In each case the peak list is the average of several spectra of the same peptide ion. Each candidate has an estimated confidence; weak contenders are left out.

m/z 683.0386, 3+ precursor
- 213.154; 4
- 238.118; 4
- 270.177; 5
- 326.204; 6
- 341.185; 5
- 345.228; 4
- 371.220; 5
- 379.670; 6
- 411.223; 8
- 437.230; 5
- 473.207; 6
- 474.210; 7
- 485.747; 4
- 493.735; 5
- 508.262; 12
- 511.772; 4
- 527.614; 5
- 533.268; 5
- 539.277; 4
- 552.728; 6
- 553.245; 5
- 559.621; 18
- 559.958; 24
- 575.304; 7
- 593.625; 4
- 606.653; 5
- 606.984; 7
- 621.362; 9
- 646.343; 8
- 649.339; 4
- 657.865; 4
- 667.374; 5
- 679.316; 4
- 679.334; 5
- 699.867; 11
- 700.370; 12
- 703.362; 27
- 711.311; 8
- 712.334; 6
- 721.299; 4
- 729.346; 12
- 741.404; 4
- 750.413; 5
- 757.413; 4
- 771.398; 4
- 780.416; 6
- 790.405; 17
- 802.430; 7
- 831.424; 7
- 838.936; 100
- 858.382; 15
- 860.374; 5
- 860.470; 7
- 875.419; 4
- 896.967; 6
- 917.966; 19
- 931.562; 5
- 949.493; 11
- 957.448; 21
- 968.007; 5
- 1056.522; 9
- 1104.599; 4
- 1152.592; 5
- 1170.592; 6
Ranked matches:
- LVGTPPELALVVFHTHGPY: secure, 99%
Monoisotopic mass: 2046.0938 Da | Share of listed intensity explained: 42% | Bond coverage: 9 of 18 | Stretches of unproven order: L1-V2, P6-L10, H14-T15, H16-Y19
Assigned peaks: 838.94: y15++ | 957.45: y8 | 917.97: y17++ | 790.41: y14++ | 858.38: y7 | 508.26: int. PPELA | 1056.52: y9 | 411.22: int. PELA | 711.31: y6 | 860.47: b9-H2O | 473.21: y4 | 437.23: int. PPEL | 270.18: b3 | 371.22: b4 | 213.15: b2

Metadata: The origin of the sample is Zea mays. Fragmentation used: CID.